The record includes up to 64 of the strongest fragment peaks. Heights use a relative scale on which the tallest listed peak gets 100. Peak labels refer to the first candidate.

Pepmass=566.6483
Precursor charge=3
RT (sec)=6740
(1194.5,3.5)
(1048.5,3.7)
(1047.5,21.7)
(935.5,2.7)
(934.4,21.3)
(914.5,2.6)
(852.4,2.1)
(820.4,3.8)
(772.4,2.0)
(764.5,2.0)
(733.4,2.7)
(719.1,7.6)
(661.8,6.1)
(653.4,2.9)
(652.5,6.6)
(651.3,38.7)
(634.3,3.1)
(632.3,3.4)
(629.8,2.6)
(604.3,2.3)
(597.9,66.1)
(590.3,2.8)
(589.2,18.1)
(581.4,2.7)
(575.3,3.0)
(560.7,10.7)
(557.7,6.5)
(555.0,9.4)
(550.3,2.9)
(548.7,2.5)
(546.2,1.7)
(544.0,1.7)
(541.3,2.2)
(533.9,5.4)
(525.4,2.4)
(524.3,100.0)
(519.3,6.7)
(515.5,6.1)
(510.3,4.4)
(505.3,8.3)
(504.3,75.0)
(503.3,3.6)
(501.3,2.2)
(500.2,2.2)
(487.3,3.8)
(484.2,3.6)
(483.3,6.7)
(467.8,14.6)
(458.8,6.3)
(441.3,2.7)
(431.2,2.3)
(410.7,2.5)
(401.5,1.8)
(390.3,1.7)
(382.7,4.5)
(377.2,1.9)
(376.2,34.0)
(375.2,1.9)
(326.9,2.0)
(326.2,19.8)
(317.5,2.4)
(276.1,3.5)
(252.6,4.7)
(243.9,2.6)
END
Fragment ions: 326.2 is y3(2+) | 376.2 is y1 | 377.2 is y1 isotope | 390.3 is b1 | 410.7 is b5(2+) | 467.8 is b6(2+) | 487.3 is y2-17 | 503.3 is b2 | 504.3 is y2 | 505.3 is y2 isotope | 524.3 is b7(2+) | 560.7 is p-18(3+) | 597.9 is b8(2+) | 604.3 is b3 | 634.3 is y3-17 | 651.3 is y3 | 652.5 is y3 isotope | 661.8 is b9(2+) | 764.5 is y4 | 820.4 is b5 | 934.4 is b6 | 935.5 is b6 isotope | 1047.5 is b7 | 1048.5 is b7 isotope | 1194.5 is b8
Top hit: [TMT6plex]-C[Carbamidomethyl]LTDTNLFQK[TMT6plex] (confident, 99%)
Chemical formula: C69[13C]8H126N16[15N]2O22S
Monoisotopic mass: 1696.9224 Da
Mass error: +0.4 ppm
Explained intensity: 75%
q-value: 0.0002
Protein match: Centrosomal protein CEP57L1 (CEP57L1, Q8IYX8)
Residues: 426-435
Protein's organism: Homo sapiens
Precursor neutral mass: 1696.923 Da
Residues whose order the peaks leave open: D4-T5

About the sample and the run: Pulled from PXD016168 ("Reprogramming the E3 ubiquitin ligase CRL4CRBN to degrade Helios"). Organism(s): Homo sapiens. Sample conditions: run type: fraction series; strain: Jurkat; material: cells; health: T-cell acute lymphoblastic leukemia cell line; time: 4 hours; tmt channels: vehicle (DMSO) x3, ALV1 1 µM, ALV2 1 µM; fraction: 4. enzyme=trypsin. Spectra were acquired by CID fragmentation; the instrument was Orbitrap Fusion Lumos. Low-resolution MS/MS; allow 0.5 m/z on fragment masses.